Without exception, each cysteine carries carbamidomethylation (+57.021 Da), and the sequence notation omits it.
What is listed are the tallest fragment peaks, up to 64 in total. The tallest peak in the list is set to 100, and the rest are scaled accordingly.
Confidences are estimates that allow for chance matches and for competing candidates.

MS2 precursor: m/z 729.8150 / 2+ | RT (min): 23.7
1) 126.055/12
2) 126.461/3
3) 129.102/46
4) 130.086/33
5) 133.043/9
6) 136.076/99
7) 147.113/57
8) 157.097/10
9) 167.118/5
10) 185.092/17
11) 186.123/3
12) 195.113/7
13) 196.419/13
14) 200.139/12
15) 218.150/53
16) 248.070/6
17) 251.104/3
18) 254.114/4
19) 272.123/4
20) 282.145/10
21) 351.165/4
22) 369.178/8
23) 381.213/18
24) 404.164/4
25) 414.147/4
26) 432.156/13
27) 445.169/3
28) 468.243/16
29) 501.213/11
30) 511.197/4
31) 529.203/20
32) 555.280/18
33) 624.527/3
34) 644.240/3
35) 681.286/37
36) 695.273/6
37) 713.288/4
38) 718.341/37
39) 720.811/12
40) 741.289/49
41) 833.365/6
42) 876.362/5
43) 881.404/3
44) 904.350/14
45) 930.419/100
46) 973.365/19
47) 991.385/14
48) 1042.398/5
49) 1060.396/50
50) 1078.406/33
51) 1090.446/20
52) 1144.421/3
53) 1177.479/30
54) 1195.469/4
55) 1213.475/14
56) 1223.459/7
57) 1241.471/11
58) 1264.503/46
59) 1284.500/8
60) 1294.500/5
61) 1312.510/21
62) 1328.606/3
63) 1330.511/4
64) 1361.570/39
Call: PPSSCPDYSSYAK, 99%
Modified residues: only the fixed ones
Chemical formula: C63H91N15O23S
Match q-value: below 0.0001
Protein: Glycoside hydrolase family 125 protein (SMACR_07631, A0A8S8ZT88)
Position in protein: 34-46
Protein's organism: Sordaria macrospora
Precursor neutral mass: 1457.615 Da
Assigned peaks: 129.102 (y1-H2O) | 130.086 (y1-NH3) | 133.043 (imm C(cam)) | 136.076 (imm Y) | 147.113 (y1) | 157.097 (PS-CO internal) | 167.118 (a2) | 185.092 (PS internal) | 195.113 (b2) | 200.139 (y2-H2O) | 218.150 (y2) | 248.070 (SC internal) | 251.104 (YS internal) | 254.114 (PSS-H2O internal) | 272.123 (PSS internal) | 282.145 (b3) | 351.165 (b4-H2O) | 369.178 (b4) | 381.213 (y3) | 432.156 (PSSC internal) | 468.243 (y4) | 501.213 (a5) | 511.197 (b5-H2O) | 529.203 (b5) | 555.280 (y5) | 681.286 (y12++) | 713.288 (a7) | 718.341 (y6) | 720.811 (precursor-H2O++) | 741.289 (b7) | 833.365 (y7) | 904.350 (b8) | 930.419 (y8) | 973.365 (b9-H2O) | 991.385 (b9) | 1060.396 (b10-H2O) | 1078.406 (b10) | 1090.446 (y9) | 1177.479 (y10) | 1213.475 (a11) | 1223.459 (b11-H2O) | 1241.471 (b11) | 1264.503 (y11) | 1294.500 (b12-H2O) | 1312.510 (b12) | 1361.570 (y12)

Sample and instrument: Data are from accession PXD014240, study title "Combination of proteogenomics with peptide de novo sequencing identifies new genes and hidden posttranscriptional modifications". The specimen is from Sordaria macrospora. Conditions of this sample: strain: R19027 (wild type); genotype: wild type; genome: PRJNA391581; material: mycelium; time: 7 days; medium: BMM liquid medium; method: trypsin digestion, pH 8. The digest was prepared with trypsin.